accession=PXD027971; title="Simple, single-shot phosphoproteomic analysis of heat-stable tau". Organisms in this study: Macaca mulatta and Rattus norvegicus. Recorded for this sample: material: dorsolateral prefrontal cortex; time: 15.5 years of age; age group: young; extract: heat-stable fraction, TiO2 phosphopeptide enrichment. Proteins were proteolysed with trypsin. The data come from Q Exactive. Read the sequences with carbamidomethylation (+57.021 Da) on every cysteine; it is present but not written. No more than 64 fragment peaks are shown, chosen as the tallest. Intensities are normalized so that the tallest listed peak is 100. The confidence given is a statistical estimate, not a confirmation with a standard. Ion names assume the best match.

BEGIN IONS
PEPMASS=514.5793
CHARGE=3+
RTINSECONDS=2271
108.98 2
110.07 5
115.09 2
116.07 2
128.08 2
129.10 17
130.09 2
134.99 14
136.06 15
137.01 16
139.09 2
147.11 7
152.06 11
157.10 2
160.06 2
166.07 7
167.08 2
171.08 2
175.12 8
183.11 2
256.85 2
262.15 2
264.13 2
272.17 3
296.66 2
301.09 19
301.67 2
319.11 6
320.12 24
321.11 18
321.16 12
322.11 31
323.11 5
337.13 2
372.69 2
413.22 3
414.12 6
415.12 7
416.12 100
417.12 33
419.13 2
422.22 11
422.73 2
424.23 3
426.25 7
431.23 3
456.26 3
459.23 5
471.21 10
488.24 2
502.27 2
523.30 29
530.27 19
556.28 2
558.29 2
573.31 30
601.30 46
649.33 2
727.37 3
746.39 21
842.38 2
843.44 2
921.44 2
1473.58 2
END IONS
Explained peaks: 175.12 is y1, 426.25 is y4, 523.30 is y5, 262.15 is y5^2+, 471.21 is y9^2+, 459.23 is b5, 530.27 is b6, 601.30 is b7, 296.66 is y6-H3PO4^2+, 746.39 is y8-H3PO4, 843.44 is y9-H3PO4, 422.22 is y9-H3PO4^2+, 921.44 is b11-H3PO4, 502.27 is a6, 573.31 is a7, 419.13 is int. PPGS(ph)
Candidate sequences:
  RGSSAAAPPGS(ph)PPPGR: 99%
Formula: C61H101N22O23P | Calculated monoisotopic mass: 1540.7148 Da | Precursor error: +0.9 ppm | Share of listed intensity explained: 32% | Measured neutral mass: 1540.716 Da